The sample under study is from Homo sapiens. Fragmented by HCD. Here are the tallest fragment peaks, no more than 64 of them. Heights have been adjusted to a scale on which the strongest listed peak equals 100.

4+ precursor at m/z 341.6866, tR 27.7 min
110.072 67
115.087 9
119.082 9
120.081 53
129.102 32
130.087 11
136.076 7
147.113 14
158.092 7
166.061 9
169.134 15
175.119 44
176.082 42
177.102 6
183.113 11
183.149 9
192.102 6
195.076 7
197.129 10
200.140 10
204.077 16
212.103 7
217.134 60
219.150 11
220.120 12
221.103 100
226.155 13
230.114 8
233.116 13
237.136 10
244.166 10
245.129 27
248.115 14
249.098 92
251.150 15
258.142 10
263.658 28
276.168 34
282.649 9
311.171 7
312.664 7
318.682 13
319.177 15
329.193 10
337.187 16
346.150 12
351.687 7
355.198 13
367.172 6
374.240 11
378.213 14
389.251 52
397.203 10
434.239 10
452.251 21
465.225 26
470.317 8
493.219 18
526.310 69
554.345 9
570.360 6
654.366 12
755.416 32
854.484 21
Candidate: QHPFVTQHLTR, confident, 99%
Chemical formula: C61H94N20O16
Mass error: +1.2 ppm
Source protein: Mitogen-activated protein kinase kinase kinase kinase 3 (MAP4K3, Q8IVH8)
Position in protein: 269-279
Organism: Homo sapiens
Observed mass: 1362.717 Da
Order not shown by the fragments: Q1-F4
Fragment annotation:
y1 +R	175.119
y2 +T	276.168
y3 +L	389.251
y4 +H	526.310
y4(2+)	263.658
y5 +Q	654.366
y6 +T	755.416
y6(2+)	378.213
y7 +V	854.484
y1-NH3	158.092
y5-H2O(2+)	318.682
y5-NH3(2+)	319.177
b2-H2O	248.115
b2-NH3	249.098
b3-NH3	346.150
b4-NH3	493.219
precursor-H2O(4+)	337.187
internal TQ-H2O	212.103
internal PF-CO	217.134
internal TQ	230.114
internal PF	245.129
internal HL	251.150
internal TQH	367.172
immonium H	110.072
immonium F	120.081